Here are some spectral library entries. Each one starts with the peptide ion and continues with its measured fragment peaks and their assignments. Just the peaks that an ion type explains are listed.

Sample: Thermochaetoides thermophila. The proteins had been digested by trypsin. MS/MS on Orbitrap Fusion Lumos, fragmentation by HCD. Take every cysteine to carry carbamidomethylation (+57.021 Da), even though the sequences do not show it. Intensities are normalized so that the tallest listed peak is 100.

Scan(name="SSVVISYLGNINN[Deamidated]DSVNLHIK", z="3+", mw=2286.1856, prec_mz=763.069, mz_array=np.array([185.164, 199.144, 200.139, 201.123, 213.159, 223.107, 228.134, 249.160, 251.102, 251.150, 256.129, 260.196, 274.139, 277.155, 285.155, 286.176, 300.191, 343.159, 345.212, 346.175, 355.195, 364.187, 373.208, 397.255, 510.339, 624.384, 710.863, 719.870, 776.414, 810.484, 925.508, 958.001, 1040.538, 1137.549, 1154.582, 1267.666, 1420.710, 1438.729, 1551.806]), intensity_array=np.array([11, 8, 7, 9, 8, 12, 10, 12, 19, 9, 100, 17, 70, 8, 12, 7, 8, 8, 12, 16, 12, 15, 44, 26, 12, 16, 10, 21, 16, 10, 23, 26, 32, 14, 64, 23, 8, 53, 8]), annotation=["int(VI-CO)", "int(VV)", "int(NI-CO)", "int(IS)", "int(VI)", "int(SY-CO)", "int(NI)", "int(YL-CO)", "int(SY)", "int(LH)", "b(3)-H2O", "y(2)", "b(3)", "int(YL)", "int(LGN)", "int(SVV)", "int(VIS)", "int(INN[Deamidated])", "a(4)", "int(ISY-H2O)", "b(4)-H2O", "int(ISY)", "b(4)", "y(3)", "y(4)", "y(5)", "y(13)-H2O++", "y(13)++", "y(14)++", "y(7)", "y(8)", "y(17)++", "y(9)", "y(10)-NH3", "y(10)", "y(11)", "y(13)-H2O", "y(13)", "y(14)"])
Assignment confidence: confident, 98%

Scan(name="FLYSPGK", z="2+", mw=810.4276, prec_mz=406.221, mz_array=np.array([186.124, 204.134, 233.165, 242.113, 261.160, 283.177, 301.187, 370.209, 388.219, 533.272, 551.282, 646.351, 664.366]), intensity_array=np.array([3, 16, 59, 1, 6, 6, 100, 3, 21, 7, 30, 2, 11]), annotation=["y(2)-H2O", "y(2)", "a(2)", "int(SPG)", "b(2)", "y(3)-H2O", "y(3)", "y(4)-H2O", "y(4)", "y(5)-H2O", "y(5)", "y(6)-H2O", "y(6)"])
Assignment confidence: confident, 99%